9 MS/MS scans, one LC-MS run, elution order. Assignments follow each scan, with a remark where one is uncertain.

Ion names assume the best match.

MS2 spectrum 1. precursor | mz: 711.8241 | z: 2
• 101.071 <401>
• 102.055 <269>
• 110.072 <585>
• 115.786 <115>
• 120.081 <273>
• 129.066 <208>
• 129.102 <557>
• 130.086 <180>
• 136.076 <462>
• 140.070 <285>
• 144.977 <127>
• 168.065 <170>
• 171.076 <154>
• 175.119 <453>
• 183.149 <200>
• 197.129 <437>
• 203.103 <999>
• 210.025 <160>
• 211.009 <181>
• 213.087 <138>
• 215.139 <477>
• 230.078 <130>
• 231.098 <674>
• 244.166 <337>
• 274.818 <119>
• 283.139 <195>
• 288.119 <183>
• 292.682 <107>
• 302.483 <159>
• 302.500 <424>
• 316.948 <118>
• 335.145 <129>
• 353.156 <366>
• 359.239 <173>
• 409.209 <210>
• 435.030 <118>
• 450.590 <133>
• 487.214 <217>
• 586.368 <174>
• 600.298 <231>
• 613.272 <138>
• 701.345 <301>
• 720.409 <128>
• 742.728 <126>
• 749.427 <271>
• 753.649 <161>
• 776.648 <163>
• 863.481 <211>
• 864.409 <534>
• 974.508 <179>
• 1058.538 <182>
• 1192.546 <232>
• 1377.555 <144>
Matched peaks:
487.214 y4+
600.298 y5+
701.345 y6+
864.409 y7+
1192.546 y11+
231.098 b2+
288.119 b3+
129.102 y1-H2O+
130.086 y1-NH3+
213.087 b2-H2O+
203.103 a2+
230.078 internal-GDG
102.055 imm. E
136.076 imm. Y
What it could be:
#1 TEGDGVYTLN(-17.03)NEK [outside chance]
#2 TEGDGVYTLNN(-17.03)EK [outside chance]
The doubt is over which residue is modified.

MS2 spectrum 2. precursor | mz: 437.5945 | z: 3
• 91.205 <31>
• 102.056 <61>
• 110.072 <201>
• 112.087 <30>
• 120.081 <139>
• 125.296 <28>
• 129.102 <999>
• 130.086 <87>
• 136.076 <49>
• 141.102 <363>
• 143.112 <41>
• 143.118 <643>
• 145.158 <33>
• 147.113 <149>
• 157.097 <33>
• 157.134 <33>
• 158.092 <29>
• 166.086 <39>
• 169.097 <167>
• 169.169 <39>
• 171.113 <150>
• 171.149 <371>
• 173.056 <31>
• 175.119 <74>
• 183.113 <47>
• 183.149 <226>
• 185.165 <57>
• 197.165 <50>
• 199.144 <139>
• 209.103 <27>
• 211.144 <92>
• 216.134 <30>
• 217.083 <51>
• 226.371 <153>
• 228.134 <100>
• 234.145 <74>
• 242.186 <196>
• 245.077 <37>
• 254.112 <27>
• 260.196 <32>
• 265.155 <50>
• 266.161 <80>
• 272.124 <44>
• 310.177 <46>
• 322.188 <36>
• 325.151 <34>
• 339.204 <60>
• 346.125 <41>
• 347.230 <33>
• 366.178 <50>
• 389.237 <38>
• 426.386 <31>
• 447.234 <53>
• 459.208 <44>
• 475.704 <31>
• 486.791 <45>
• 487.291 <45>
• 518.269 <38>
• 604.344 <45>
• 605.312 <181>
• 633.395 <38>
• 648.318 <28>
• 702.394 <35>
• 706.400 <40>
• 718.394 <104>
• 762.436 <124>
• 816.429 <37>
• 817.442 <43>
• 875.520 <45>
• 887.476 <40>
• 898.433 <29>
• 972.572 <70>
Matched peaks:
147.113 y1+
234.145 y2+
347.230 y3+
633.395 y5+
762.436 y6+
875.520 y7+
972.572 y8+
486.791 y8++
171.113 b2+
339.204 b4+
129.102 y1-H2O+
130.086 y1-NH3+
216.134 y2-H2O+
143.118 a2+
487.291 internal-K(+57.02)TIS
102.056 imm. E
What it could be:
#1 GLPAPIEK(+57.02)TISK [favoured]

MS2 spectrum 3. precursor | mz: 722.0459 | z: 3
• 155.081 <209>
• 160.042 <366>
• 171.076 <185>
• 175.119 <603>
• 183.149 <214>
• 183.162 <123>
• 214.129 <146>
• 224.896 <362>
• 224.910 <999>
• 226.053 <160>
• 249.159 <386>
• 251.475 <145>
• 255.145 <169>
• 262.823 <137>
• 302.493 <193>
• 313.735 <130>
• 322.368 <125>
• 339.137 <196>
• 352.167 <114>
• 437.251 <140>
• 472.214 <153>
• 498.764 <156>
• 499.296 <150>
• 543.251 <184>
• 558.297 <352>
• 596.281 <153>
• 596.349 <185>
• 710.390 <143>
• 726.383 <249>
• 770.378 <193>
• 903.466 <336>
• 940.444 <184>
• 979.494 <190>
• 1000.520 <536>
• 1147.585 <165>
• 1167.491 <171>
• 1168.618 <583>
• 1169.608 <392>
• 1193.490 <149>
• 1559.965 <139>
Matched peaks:
175.119 y1+
596.281 y6+
903.466 y9+
1000.520 y10+
1168.618 y12+
214.129 b1+
472.214 b3+
543.251 b4+
498.764 b8++
710.390 y14-H2O++
979.494 b8-NH3+
1147.585 b10-NH3+
What it could be:
#1 (+57.02)-REEAPSLRPAPPPISGGGYR [outside chance]

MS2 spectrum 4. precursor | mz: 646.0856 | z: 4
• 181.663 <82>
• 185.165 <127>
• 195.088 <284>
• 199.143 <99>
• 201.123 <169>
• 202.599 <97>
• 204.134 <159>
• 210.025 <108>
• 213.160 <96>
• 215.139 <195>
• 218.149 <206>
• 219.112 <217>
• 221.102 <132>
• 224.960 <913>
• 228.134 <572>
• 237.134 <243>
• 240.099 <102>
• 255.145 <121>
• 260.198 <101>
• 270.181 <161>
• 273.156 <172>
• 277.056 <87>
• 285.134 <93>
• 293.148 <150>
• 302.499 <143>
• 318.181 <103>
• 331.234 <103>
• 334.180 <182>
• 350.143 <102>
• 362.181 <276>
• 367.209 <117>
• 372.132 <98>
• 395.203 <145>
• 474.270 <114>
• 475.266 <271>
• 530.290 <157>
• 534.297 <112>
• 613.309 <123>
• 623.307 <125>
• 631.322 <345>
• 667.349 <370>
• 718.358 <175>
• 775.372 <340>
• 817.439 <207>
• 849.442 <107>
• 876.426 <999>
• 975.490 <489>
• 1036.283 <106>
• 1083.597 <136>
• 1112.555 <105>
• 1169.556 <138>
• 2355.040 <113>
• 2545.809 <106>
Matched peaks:
260.198 y2+
631.322 y6+
718.358 y7+
775.372 y8+
876.426 y9+
975.490 y10+
1112.555 y11+
1169.556 y12+
273.156 b2+
530.290 b5+
667.349 b6+
334.180 b6++
1083.597 b10+
255.145 b2-H2O+
228.134 internal-GGI
270.181 internal-AVV
318.181 internal-FAV
372.132 internal-PC(+57.02)GG
395.203 internal-GTVH
What it could be:
#1 (+57.02)-SKGTVHFAVVITDGHVTGSPC(+57.02)GGIK [favoured]

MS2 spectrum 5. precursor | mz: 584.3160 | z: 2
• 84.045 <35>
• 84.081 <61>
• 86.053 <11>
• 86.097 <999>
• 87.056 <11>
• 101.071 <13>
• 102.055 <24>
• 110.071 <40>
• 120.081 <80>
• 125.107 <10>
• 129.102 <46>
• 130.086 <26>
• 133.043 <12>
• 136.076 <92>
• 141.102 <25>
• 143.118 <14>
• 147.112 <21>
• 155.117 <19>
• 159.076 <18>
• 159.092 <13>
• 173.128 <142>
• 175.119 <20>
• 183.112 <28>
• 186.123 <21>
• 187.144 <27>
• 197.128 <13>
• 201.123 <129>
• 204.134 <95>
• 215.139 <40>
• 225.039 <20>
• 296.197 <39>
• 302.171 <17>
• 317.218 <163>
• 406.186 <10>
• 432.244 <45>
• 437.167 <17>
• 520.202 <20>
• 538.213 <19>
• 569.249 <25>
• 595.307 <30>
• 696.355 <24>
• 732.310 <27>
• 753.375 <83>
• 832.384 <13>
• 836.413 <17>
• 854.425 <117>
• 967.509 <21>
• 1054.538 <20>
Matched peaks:
204.134 y1+
317.218 y2+
432.244 y3+
595.307 y4+
696.355 y5+
753.375 y6+
854.425 y7+
967.509 y8+
1054.538 y9+
201.123 b2+
186.123 y1-H2O+
836.413 y7-H2O+
183.112 b2-H2O+
296.197 b3-H2O+
173.128 a2+
159.076 internal-TG
187.144 internal-IT-CO
197.128 internal-IT-H2O
215.139 internal-IT
302.171 internal-SIT
437.167 internal-GTYD
86.097 imm. L/I
136.076 imm. Y
What it could be:
#1 LSITGTYDLK(+57.02) [uncertain]
#2 LSITGTYD(+57.02)LK [outside chance]
The doubt is over which residue is modified.

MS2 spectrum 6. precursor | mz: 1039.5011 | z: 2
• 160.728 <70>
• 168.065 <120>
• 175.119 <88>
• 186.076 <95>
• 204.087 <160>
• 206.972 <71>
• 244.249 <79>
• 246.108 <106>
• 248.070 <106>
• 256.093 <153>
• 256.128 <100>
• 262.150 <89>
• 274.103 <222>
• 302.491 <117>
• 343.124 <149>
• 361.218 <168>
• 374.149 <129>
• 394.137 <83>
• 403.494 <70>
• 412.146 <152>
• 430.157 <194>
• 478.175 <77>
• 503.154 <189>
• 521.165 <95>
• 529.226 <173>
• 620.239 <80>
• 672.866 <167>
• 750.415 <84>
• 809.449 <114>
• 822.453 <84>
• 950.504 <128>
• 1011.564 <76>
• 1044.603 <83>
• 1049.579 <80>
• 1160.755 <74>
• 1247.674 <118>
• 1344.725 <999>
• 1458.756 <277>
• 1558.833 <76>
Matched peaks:
175.119 y1+
262.150 y2+
361.218 y3+
822.453 y7+
950.504 y8+
1049.579 y9+
1247.674 y11+
1344.725 y12+
672.866 y12++
1458.756 y13+
274.103 b2+
521.165 b4+
620.239 b5+
256.093 b2-H2O+
343.124 b3-H2O+
503.154 b4-H2O+
246.108 a2+
248.070 internal-SC(+57.02)
374.149 internal-C(+57.02)VN
What it could be:
#1 (+57.02)-DTSC(+57.02)VNPPTVQNAYIVSR [favoured]

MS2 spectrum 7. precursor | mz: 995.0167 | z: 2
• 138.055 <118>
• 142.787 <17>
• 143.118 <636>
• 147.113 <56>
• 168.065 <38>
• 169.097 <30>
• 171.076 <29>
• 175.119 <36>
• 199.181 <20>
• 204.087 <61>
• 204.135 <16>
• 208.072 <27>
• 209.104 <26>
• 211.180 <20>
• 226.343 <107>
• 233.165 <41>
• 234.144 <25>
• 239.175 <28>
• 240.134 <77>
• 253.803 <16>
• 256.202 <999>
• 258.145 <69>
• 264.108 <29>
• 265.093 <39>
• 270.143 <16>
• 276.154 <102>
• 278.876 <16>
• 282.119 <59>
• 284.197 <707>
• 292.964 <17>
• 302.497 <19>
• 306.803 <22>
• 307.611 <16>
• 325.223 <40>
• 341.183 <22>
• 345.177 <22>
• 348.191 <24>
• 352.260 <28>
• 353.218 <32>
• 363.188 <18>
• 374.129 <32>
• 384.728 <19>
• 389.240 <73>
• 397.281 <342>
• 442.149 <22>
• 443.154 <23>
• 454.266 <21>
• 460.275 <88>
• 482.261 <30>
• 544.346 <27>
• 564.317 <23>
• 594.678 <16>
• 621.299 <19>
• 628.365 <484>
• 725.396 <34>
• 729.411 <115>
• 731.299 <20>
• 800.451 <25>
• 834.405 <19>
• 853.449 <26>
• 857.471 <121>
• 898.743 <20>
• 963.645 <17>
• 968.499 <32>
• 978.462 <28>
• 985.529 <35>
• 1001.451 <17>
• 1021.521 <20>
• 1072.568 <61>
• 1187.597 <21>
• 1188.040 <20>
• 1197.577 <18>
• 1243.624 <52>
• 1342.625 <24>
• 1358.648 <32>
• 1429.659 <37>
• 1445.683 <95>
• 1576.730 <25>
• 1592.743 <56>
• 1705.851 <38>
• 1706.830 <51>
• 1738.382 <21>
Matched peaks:
147.113 y1+
276.154 y2+
389.240 y3+
460.275 y4+
628.365 y6+
729.411 y7+
800.451 y8+
857.471 y9+
985.529 y10+
1072.568 y11+
1243.624 y13+
1358.648 y14+
1445.683 y15+
1592.743 y16+
1705.851 y17+
284.197 b2+
397.281 b3+
544.346 b4+
258.145 y2-H2O+
968.499 y10-NH3+
143.118 a1+
256.202 a2+
169.097 internal-PA
240.134 internal-PAA
270.143 internal-ATP
341.183 internal-ATPA
348.191 internal-LFS
353.218 internal-PAAI
374.129 internal-SDGN
482.261 internal-PAAIE
What it could be:
#1 (+57.02)-LLLFSDGNSQGATPAAIEK [favoured]

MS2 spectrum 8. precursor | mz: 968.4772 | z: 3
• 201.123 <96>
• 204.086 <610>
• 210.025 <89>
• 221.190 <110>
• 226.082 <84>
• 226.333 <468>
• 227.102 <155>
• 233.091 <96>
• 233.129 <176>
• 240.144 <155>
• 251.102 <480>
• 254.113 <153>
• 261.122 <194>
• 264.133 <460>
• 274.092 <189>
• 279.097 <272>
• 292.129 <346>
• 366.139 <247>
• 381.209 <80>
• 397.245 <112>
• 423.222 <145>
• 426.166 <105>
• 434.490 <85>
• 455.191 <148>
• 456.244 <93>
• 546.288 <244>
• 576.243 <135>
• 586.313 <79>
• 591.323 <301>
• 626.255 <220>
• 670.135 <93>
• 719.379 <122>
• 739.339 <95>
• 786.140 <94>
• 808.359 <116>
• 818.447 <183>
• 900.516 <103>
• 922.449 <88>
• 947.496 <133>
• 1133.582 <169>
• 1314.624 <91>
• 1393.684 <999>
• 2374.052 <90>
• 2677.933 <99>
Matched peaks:
591.323 y5+
719.379 y6+
818.447 y7+
947.496 y8+
1133.582 y9+
1393.684 y11+
292.129 b2+
455.191 b3+
626.255 b5+
739.339 b6+
1314.624 b11+
808.359 b7-H2O+
264.133 a2+
576.243 internal-PYWE
What it could be:
#1 (+57.02)-AYYNGISLFNNPVPYWEVQPATFR [outside chance]

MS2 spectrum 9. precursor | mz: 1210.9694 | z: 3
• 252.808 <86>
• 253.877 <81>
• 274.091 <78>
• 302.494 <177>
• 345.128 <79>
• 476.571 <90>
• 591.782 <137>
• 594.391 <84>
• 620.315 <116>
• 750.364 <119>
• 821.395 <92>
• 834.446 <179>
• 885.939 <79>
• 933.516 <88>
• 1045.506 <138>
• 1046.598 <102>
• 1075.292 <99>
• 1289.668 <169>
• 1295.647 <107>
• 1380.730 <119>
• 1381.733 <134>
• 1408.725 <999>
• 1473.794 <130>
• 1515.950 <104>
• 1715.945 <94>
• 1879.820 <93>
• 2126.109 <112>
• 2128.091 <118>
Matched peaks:
620.315 y5+
834.446 y7+
933.516 y8+
1046.598 y9+
1289.668 y11+
1473.794 y13+
1715.945 y15+
2126.109 y19+
1045.506 b9+
591.782 b10++
1295.647 b11+
1408.725 b12+
1380.730 a12+
1381.733 a12+ iso1
What it could be:
#1 (+57.02)-SGNTFRPEVHLLPPPSEELALNELVTLTC(+57.02)LAR [outside chance]

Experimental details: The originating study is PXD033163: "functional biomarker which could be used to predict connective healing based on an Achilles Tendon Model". The sample material stems from Homo sapiens. The sample: material: Achilles tendon biopsy; clinical group: acute Achilles tendon rupture; method: C18 nanoLC, Q Exactive HF, data-dependent HCD. Digestion protease: trypsin. Fragmentation used: HCD.